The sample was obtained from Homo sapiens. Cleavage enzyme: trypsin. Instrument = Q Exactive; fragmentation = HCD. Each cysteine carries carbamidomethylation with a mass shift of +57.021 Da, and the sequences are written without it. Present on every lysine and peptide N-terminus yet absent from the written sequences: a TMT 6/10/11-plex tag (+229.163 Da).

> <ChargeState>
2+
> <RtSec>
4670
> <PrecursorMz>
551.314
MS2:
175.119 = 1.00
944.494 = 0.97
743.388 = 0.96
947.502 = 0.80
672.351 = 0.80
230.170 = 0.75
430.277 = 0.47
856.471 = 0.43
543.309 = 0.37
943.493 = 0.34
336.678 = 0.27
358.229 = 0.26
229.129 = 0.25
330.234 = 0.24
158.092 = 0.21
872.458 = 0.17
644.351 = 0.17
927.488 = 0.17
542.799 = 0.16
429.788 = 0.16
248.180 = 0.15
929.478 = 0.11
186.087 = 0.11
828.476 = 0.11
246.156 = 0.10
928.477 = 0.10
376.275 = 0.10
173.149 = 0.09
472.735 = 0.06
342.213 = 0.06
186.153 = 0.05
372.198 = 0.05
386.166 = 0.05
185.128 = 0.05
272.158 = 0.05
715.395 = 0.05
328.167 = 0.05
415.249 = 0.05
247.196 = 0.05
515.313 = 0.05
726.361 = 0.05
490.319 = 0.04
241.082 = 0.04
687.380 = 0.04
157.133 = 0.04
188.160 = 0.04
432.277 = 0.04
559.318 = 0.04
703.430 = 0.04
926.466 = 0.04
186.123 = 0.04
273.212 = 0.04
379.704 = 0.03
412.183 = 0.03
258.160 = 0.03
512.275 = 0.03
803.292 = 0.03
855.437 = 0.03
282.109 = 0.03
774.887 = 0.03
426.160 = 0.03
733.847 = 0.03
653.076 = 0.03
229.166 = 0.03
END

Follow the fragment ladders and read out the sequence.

Precursor m/z 551.314, charge 2+, neutral mass 1100.613 Da.

From the C-terminus, the y series, with water plus one proton (19.018) as its origin:
y1 175.119: +156.101 = R
y2 246.156: +71.037 = A
y4 430.277: +184.121 = a gap that could be A + L/I
y5 559.318: +129.041 = E
y6 687.380: +128.062 = Q
MH+ - last y ion: 414.24 = a gap that could be A + N, or G + Q, after taking off the terminal +229.16

For the b series, read from the N-terminus and start from a proton (1.007):
b1 358.229: +357.222 = Q with the terminal +229.16
b2 415.249: +57.020 = G
b3 543.309: +128.060 = Q
b4 672.351: +129.042 = E
b5 743.388: +71.037 = A
b6 856.471: +113.083 = L/I
What is left from the last b ion to MH+ less water: 227.14 = a gap that could be A + R, or L/I + N, or Q + V

The matching sequence is QGQEALAR, which has a calculated mass of 1100.614 Da. Telling L from I takes more than these masses.

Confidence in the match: 99%
Annotated peaks: 157.133 = int(AL-CO), 158.092 = y1-NH3, 175.119 = y1, 185.128 = int(AL), 186.087 = int(GQ), 229.129 = y2-NH3, 230.170 = intact tag, 246.156 = y2, 330.234 = a1, 342.213 = y3-NH3, 358.229 = b1, 386.166 = int(GQEA), 415.249 = b2, 430.277 = y4, 515.313 = a3, 542.799 = parent-NH3 2+, 543.309 = b3, 559.318 = y5, 672.351 = b4, 687.380 = y6, 715.395 = a5, 726.361 = b5-NH3, 743.388 = b5, 828.476 = a6, 856.471 = b6